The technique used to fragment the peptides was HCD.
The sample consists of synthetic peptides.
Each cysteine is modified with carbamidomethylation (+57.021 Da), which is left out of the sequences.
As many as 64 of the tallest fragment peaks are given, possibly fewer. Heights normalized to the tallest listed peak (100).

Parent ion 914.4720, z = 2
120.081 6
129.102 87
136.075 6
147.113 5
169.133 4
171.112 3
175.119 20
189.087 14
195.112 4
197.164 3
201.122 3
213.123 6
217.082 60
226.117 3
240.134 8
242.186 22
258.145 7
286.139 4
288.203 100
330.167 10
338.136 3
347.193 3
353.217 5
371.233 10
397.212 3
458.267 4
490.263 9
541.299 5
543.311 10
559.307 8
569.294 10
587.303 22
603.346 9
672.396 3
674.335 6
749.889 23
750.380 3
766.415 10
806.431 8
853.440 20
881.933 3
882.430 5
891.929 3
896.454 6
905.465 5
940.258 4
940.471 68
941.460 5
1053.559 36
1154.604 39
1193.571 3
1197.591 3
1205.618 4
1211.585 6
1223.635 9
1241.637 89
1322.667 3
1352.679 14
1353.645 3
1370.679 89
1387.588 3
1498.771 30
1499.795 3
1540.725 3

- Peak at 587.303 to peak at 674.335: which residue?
  The two peaks differ by 87.032; this matches serine (S), residue mass 87.032.

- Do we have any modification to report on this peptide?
  No, none to report.

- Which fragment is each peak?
  175.119 (y1 +R), 288.203 (y2 +L), 490.263 (y4 +SD), 603.346 (y5 +L), 766.415 (y6 +Y), 853.440 (y7 +S), 940.471 (y8 +S), 1053.559 (y9 +I), 1154.604 (y10 +T), 1241.637 (y11 +S), 1370.679 (y12 +E), 1498.771 (y13 +K), 749.889 (y13^2), 806.431 (y14^2 +I), 217.082 (b2 +SE), 330.167 (b3 +I), 587.303 (b5 +KE), 674.335 (b6 +S), 1540.725 (b14), 1223.635 (y11-H2O), 1352.679 (y12-H2O), 1353.645 (y12-NH3), 569.294 (b5-H2O), 189.087 (a2), 559.307 (a5), 905.465 (p-H2O^2), 201.122 (internal IS), 240.134 (internal KE-H2O), 242.186 (internal IK), 258.145 (internal KE), 338.136 (internal SSY), 136.075 (immonium Y)

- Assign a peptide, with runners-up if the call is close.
  SEIKESTISSYLSDLR (confidence 0.99)

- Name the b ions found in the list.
  b2, b3, b5, b6 and b14.